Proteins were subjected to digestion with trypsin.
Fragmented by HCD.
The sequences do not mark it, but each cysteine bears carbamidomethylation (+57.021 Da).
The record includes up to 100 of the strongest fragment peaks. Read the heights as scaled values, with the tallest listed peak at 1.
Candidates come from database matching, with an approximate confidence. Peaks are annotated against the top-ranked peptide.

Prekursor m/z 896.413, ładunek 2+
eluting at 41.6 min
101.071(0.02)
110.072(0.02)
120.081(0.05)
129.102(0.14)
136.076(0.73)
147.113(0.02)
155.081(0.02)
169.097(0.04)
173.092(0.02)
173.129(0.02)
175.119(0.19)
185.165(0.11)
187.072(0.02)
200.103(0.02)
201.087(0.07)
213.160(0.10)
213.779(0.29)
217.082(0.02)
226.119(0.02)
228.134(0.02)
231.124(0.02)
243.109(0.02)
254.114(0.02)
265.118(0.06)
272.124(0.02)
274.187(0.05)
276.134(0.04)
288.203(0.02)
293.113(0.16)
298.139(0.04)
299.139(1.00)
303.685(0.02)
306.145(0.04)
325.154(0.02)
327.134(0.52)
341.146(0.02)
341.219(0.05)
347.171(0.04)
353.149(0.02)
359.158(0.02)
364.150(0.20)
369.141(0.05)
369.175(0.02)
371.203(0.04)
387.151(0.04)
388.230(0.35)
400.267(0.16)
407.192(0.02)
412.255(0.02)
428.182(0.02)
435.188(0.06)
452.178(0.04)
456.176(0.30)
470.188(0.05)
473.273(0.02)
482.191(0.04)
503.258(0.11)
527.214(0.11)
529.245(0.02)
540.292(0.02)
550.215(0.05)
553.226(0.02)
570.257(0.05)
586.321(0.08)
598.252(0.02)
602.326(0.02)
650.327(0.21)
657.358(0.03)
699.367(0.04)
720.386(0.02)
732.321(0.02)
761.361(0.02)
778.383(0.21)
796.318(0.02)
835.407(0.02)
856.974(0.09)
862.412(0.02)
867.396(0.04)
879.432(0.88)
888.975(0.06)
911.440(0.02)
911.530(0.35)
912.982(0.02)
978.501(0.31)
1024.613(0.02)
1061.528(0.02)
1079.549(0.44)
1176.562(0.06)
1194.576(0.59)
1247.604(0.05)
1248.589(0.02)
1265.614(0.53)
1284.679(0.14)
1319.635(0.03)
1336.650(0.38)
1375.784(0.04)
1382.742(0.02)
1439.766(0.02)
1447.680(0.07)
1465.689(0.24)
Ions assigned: 175.119: y1, 274.187: y2, 388.230: y3, 503.258: y4, 650.327: y5, 778.383: y6, 879.432: y7, 978.501: y8, 1079.549: y9, 1194.576: y10, 1265.614: y11, 1336.650: y12, 1465.689: y13, 327.134: b2, 456.176: b3, 527.214: b4, 598.252: b5, 371.203: y3-NH3, 761.361: y6-NH3, 862.412: y7-NH3, 1176.562: y10-H2O, 1247.604: y11-H2O, 1248.589: y11-NH3, 1319.635: y12-NH3, 1447.680: y13-H2O, 796.318: b7-H2O, 299.139: a2, 428.182: a3, 570.257: a5, 173.092: int EA-CO, 187.072: int AD, 201.087: int EA, 217.082: int DT, 254.114: int EAA-H2O, 265.118: int YE-CO, 272.124: int EAA, 276.134: int QF, 293.113: int YE, 359.158: int AADT, 364.150: int YEA, 387.151: int EAAD, 435.188: int YEAA, 101.071: Imm-Q, 120.081: Imm-F, 136.076: Imm-Y
Candidates, best first:
#1 YYEAADTVTQFDNVR (99%)
Mods: none | Chemical formula: C79H114N20O28 | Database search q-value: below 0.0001 | Source protein: SWI/SNF complex subunit SMARCC2 (SMARCC2, Q8TAQ2) | Protein positions: 14-28 | Protein's organism: Homo sapiens | Order not shown by the fragments: none